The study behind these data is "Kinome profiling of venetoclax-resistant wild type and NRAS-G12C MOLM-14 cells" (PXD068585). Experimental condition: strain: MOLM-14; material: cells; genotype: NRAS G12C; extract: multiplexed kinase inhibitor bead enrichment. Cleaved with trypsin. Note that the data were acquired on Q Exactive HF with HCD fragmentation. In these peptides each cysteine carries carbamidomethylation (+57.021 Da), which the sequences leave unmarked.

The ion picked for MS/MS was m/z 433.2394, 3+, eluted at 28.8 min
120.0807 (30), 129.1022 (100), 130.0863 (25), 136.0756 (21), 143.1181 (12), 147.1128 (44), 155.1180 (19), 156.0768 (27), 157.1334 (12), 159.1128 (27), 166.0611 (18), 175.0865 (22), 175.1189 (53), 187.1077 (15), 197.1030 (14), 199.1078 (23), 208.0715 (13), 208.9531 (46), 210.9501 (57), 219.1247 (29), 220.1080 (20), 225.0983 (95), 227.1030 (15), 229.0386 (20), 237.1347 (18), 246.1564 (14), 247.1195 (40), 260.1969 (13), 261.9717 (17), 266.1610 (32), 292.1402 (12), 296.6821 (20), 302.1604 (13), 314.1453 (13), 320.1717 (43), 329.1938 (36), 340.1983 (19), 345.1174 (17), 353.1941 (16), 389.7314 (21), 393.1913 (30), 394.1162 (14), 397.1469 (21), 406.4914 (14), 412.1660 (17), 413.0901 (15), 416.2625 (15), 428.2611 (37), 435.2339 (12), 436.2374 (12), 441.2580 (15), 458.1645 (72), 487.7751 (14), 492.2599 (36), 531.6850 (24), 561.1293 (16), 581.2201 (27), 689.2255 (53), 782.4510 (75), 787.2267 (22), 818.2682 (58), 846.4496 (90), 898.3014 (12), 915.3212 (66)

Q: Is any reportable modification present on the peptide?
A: Yes: oxidation on M10.

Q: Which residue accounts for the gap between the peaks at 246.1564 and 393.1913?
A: That is a gap of 147.0349, so it matches methionine (M) with oxidation (residue mass 147.0354).

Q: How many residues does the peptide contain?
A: 12 residues long.

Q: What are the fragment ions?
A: {"159.1128": "a2", "175.1189": "y1", "187.1077": "b2", "246.1564": "y2", "329.1938": "y3-CH4SO", "393.1913": "y3", "428.2611": "y4-CH4SO", "435.2339": "b4-NH3", "487.7751": "y9^2", "492.2599": "y4", "782.4510": "y8-CH4SO", "846.4496": "y8"}

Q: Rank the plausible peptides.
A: VSHKPSGLVM(+15.99)AR
Assignment confidence: high
Competing matches: none in contention

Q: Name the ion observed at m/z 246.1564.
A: For m/z 246.1564, the assignment is y2: the last 2 residues (AR), charge 1+.

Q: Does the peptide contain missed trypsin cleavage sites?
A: None were missed.

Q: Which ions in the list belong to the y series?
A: y1, y2, y3, y4, y8 and y9.